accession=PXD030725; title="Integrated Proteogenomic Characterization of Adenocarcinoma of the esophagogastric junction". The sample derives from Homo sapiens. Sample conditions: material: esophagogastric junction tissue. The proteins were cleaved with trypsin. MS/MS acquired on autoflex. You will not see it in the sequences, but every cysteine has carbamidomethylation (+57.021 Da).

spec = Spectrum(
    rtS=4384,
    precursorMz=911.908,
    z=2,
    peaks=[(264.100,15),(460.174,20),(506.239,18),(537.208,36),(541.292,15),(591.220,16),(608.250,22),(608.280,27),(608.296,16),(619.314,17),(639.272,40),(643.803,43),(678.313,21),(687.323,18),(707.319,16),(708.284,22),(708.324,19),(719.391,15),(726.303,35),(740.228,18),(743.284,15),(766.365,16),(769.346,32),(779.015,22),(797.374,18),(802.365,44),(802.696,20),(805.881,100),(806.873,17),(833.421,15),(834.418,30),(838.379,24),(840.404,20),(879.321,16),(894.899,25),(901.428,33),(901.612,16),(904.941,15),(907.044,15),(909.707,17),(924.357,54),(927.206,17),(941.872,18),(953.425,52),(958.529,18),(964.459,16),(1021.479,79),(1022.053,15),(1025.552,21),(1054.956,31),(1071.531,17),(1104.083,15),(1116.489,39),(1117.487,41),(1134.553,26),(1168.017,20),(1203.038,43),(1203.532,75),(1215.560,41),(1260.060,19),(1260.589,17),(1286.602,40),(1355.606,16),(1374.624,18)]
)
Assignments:
- y2, 264.100
- y4, 537.208
- y5, 608.250
- y6, 707.319
- b6, 639.272
- b7, 726.303
- b9, 953.425
- b10, 1116.489
- b11, 1215.560
- b11++, 608.280
- b12, 1286.602
- b12++, 643.803
- b13++, 687.323
- y5-NH3, 591.220
- b7-H2O, 708.284
- b13-H2O, 1355.606
- b13-H2O++, 678.313
- b10 isotope, 1117.487
Top hit: DHSVAESLNYVASWNM
Est. probability: 99%
Theoretical neutral mass: 1821.7992 Da | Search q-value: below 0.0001 | Source protein: Delta(3,5)-Delta(2,4)-dienoyl-CoA isomerase, mitochondrial (ECH1, Q13011) | Observed mass: 1821.801 Da | Termini: one end was not made by the enzyme | Stretches of unproven order: D1-E6, L8-N9, N15-M16